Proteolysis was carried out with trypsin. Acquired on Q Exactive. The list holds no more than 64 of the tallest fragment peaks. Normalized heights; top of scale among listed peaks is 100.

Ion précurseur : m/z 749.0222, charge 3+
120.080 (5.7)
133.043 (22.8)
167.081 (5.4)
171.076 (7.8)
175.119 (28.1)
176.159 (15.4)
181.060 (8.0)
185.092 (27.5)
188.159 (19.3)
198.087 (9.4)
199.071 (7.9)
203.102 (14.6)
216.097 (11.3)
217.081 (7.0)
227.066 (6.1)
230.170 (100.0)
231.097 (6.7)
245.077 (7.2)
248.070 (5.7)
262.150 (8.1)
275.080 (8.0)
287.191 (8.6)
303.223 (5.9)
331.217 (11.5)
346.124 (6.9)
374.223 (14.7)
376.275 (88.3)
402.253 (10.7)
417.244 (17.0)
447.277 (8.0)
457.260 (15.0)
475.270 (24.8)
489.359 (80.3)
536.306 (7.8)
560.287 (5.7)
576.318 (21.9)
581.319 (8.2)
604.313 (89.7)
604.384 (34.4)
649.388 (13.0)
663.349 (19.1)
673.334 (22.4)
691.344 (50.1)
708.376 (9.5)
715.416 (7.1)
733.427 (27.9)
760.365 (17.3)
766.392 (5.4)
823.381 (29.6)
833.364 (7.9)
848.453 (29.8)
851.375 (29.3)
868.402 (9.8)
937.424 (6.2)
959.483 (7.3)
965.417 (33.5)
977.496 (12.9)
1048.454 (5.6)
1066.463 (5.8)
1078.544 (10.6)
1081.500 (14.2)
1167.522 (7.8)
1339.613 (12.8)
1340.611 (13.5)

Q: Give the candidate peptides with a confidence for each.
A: (tmt)-GSTESC(cam)NTTTEDEDLK(tmt) (high)

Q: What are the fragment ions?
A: 230.170 cleaved tag, 604.313 b4, 376.275 y1, 489.359 y2, 691.344 b5, 604.384 y3, 965.417 b7, 848.453 y5, 823.381 a6, 851.375 b6, 733.427 y4, 185.092 int. TT-H2O, 475.270 b3, 133.043 immonium C(cam), 673.334 b5-H2O, 576.318 a4, 663.349 a5, 457.260 b3-H2O, 374.223 b2, 203.102 int. TT, 977.496 y6, 216.097 int. NT, 1078.544 y7, 198.087 int. NT-H2O, 287.191 b1, 447.277 a3, 275.080 int. C(cam)N, 833.364 b6-H2O, 199.071 int. ES-H2O, 1167.522 b9, 959.483 y6-H2O, 245.077 int. ED, 715.416 y4-H2O, 217.081 int. ES, 346.124 int. TED, 231.097 int. TE, 937.424 a7, 227.066 int. ED-H2O, 1066.463 b8, 248.070 int. SC(cam), 1048.454 b8-H2O

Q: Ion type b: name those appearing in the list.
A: b1, b2, b3, b4, b5, b6, b7, b8 and b9.

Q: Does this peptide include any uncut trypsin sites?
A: No missed sites.

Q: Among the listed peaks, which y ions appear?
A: y1, y2, y3, y4, y5, y6 and y7.

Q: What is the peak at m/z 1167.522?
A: It is b9 at m/z 1167.522: the first 9 residues (GSTESCNTT), charge 1+.